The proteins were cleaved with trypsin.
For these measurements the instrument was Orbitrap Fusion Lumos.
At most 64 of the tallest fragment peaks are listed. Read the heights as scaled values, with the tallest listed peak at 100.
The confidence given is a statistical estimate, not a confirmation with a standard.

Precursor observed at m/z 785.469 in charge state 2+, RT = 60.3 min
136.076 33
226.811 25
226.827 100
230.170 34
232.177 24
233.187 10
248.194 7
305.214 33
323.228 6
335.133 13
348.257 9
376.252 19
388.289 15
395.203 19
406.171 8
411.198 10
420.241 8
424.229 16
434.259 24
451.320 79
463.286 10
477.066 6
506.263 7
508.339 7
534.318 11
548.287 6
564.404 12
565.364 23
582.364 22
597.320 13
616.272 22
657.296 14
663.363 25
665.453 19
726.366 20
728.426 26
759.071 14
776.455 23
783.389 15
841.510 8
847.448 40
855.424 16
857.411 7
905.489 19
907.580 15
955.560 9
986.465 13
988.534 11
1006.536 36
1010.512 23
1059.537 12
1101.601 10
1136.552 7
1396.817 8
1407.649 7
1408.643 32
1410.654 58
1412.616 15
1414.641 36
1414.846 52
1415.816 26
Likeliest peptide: (+304.21)-ASAQ(+0.98)LETIK(+304.21) (0.99)
PTMs: a TMTpro tag on the N-terminus, deamidation on Q4 and a TMTpro tag on K9; Formula: C57[13C]14H122N12[15N]4O22; Calculated mass: 1568.9271 Da; Bonds covered: 8 of 8; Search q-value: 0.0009; Order not fixed by the main ion series: none
Marked peaks:
y(1)+	451.320
y(2)+	564.404
y(3)+	665.453
y(5)+	907.580
b(1)+	376.252
b(2)+	463.286
b(3)+	534.318
b(4)+	663.363
b(5)+	776.455
b(6)+	905.489
b(7)+	1006.536
b(7)-H2O+	988.534
b(8)-H2O+	1101.601
a(1)+	348.257
intact tag	305.214